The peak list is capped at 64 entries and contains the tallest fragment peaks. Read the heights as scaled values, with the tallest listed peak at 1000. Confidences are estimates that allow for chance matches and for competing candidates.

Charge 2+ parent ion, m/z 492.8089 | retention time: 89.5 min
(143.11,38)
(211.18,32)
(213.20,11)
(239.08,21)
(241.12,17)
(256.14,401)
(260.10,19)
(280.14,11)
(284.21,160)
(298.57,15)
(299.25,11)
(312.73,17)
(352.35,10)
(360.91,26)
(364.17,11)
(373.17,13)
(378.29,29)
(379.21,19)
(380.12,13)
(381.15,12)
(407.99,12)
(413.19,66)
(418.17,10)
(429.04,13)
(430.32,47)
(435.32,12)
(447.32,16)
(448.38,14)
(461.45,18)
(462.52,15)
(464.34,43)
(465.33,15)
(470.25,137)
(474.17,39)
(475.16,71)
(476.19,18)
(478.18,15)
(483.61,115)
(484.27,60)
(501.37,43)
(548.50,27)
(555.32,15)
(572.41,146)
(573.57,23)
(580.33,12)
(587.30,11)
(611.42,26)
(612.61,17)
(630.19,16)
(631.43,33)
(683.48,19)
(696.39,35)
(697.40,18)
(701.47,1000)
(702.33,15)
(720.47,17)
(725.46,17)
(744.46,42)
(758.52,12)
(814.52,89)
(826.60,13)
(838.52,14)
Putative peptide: (+57.02)-LLEAAGLIK
Certainty: high
Share of listed intensity explained: 65%; Bond coverage: 5 of 8; Protein match: Lipoprotein (NWMN_0428, A0A0H3K722); Protein positions: 140-148; Organism: Staphylococcus aureus; Precursor neutral mass: 983.603 Da; Residues the ladder does not order: G6-K9
Peak annotations:
(143.11,38) <a1>
(211.18,32) <?>
(213.20,11) <?>
(239.08,21) <?>
(241.12,17) <?>
(256.14,401) <a2>
(260.10,19) <?>
(280.14,11) <?>
(284.21,160) <b2>
(298.57,15) <?>
(299.25,11) <?>
(312.73,17) <?>
(352.35,10) <?>
(360.91,26) <?>
(364.17,11) <?>
(373.17,13) <?>
(378.29,29) <?>
(379.21,19) <?>
(380.12,13) <?>
(381.15,12) <?>
(407.99,12) <?>
(413.19,66) <b3>
(418.17,10) <?>
(429.04,13) <?>
(430.32,47) <y4>
(435.32,12) <?>
(447.32,16) <?>
(448.38,14) <?>
(461.45,18) <?>
(462.52,15) <?>
(464.34,43) <?>
(465.33,15) <?>
(470.25,137) <?>
(474.17,39) <?>
(475.16,71) <?>
(476.19,18) <?>
(478.18,15) <?>
(483.61,115) <precursor-H2O 2+>
(484.27,60) <?>
(501.37,43) <y5>
(548.50,27) <?>
(555.32,15) <?>
(572.41,146) <y6>
(573.57,23) <y6 M+1>
(580.33,12) <?>
(587.30,11) <?>
(611.42,26) <?>
(612.61,17) <?>
(630.19,16) <?>
(631.43,33) <?>
(683.48,19) <?>
(696.39,35) <?>
(697.40,18) <?>
(701.47,1000) <y7>
(702.33,15) <y7 M+1>
(720.47,17) <?>
(725.46,17) <?>
(744.46,42) <?>
(758.52,12) <?>
(814.52,89) <y8>
(826.60,13) <?>
(838.52,14) <?>

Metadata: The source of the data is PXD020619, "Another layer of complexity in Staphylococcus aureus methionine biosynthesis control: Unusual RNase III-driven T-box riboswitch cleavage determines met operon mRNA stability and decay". The sample was taken from Staphylococcus aureus subsp. aureus str. Newman. Conditions of this sample: strain: Newman; material: cells; medium: chemically defined medium without methionine; treatment: methionine addition after methionine deprivation; dose: 10 mM methionine; time: 240 min after methionine addition; method: Orbitrap Elite, label-free. Cleavage enzyme: trypsin. Fragmentation method: CID. Fragment tolerance: 0.5 m/z.